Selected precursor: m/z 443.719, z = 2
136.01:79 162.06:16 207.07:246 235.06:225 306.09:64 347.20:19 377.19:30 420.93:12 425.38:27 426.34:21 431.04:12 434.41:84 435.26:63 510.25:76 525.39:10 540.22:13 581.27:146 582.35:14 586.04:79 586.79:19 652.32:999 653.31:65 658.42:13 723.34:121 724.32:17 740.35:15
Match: YAAAYAEK (prob. 0.99)
PTMs: none
Formula: C41H59N9O13
Monoisotopic mass: 885.4232 Da
Cleavages seen: 6 of 7
Peak annotations: a2 = 207.07; b2 = 235.06; b3 = 306.09; y3 = 347.20; b4 = 377.19; parent-18^2 = 434.41; y4 = 510.25; b5 = 540.22; y5 = 581.27; y5 M+1 = 582.35; y6 = 652.32; y6 M+1 = 653.31; y7 = 723.34; y7 M+1 = 724.32; b7 = 740.35

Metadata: Proteins were subjected to digestion with trypsin. Tandem mass spectra were obtained on LTQ Orbitrap Velos by means of CID fragmentation. MS2 resolution: low (0.5 m/z tolerance).